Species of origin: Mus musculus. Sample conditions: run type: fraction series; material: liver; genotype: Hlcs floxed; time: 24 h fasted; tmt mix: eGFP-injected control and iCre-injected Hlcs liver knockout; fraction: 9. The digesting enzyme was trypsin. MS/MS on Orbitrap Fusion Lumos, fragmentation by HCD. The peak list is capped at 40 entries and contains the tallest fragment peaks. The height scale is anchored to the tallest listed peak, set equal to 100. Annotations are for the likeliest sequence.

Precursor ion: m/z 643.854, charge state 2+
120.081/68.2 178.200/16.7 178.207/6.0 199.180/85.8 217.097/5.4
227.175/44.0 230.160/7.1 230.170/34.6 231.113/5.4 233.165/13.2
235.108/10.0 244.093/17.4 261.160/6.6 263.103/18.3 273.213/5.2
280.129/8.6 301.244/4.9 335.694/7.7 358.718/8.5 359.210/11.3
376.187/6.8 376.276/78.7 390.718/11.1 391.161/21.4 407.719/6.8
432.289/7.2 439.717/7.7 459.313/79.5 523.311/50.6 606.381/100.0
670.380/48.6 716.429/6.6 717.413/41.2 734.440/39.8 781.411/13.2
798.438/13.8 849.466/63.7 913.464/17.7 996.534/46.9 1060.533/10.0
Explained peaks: y1 +K(+229.16) (376.276) | y2 +M(+15.99) (523.311) | y3 +F (670.380) | y4 +Q (798.438) | y5 +D (913.464) | y6 +F (1060.533) | b2 +LL (227.175) | y2-CH4SO (459.313) | y3-CH4SO (606.381) | y4-CH4SO (734.440) | y4-NH3 (781.411) | y5-CH4SO (849.466) | y6-CH4SO (996.534) | a2 (199.180) | internal LF-CO (233.165) | internal FD-CO (235.108) | internal DQ (244.093) | internal LF (261.160) | internal FD (263.103) | internal LFD (376.187) | internal FDQ (391.161) | Imm-F (120.081) | tag ion (230.170)
Ranked matches:
- LLFDQFM(+15.99)K(+229.16) | 99%
Modified residues: oxidation on M7 and a TMT 6/10/11-plex tag on K8; Chemical formula: C58[13C]4H96N11[15N]O15S; Cleavages seen: 6 of 7; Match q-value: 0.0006; Protein: Acyl-coenzyme A thioesterase THEM4 (Them4, Q3UUI3); Position in protein: 50-57